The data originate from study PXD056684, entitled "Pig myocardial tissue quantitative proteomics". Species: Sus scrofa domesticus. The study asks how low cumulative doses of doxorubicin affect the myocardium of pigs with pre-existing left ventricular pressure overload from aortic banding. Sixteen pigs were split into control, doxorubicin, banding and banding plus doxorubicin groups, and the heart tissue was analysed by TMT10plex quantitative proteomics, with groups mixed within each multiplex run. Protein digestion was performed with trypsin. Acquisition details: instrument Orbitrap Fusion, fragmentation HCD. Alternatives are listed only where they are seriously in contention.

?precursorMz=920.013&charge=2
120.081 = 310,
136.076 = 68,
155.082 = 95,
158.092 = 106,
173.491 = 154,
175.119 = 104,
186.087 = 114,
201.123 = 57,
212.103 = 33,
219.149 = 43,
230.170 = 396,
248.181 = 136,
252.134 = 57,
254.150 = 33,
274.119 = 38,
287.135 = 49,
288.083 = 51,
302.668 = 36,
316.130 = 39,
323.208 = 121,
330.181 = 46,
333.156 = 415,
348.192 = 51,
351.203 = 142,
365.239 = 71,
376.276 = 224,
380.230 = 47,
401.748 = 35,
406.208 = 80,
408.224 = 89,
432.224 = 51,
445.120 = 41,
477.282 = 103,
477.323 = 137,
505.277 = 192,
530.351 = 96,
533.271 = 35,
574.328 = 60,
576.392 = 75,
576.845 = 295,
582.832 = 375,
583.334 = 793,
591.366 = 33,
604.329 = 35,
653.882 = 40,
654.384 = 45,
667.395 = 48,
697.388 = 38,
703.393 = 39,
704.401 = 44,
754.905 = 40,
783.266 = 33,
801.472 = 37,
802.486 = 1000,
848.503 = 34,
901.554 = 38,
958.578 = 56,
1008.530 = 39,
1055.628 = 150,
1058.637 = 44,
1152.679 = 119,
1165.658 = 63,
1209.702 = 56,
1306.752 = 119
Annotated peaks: {"y1 +K[TMT6plex]": 376.28, "y2 +T": 477.32, "y3 +V": 576.39, "y5 +PE": 802.49, "y6 +V": 901.55, "y7 +G": 958.58, "y8 +P": 1055.63, "y9 +P": 1152.68, "y9^2+": 576.85, "y10 +G": 1209.70, "y11 +P": 1306.75, "y11^2+": 653.88, "y12^2+ +T": 704.40, "b2 +NA": 186.09, "b3 +F": 333.16, "b4 +V": 432.22, "b5 +T": 533.27, "b3-NH3": 316.13, "a2": 158.09, "a5": 505.28, "int PG": 155.08, "int VT": 201.12, "int PGP": 252.13, "int PGV": 254.15, "int FVT-H2O": 330.18, "int FVT": 348.19, "int PPGV": 351.20, "int PGPPG": 406.21, "F immonium": 120.08, "tag ion": 230.17, "y11^2+ 13C": 654.38}
Ranking: {"NAFVTPGPPGVPEVTK[TMT6plex]": "almost certain"}
Modified residues: a TMT 6/10/11-plex tag on K16
Chemical formula: C82[13C]4H136N19[15N]O24
Explained intensity: 60%
Bonds covered: 13 of 15
Neutral mass: 1838.011 Da
Residues the ladder does not order: N1-A2, P12-E13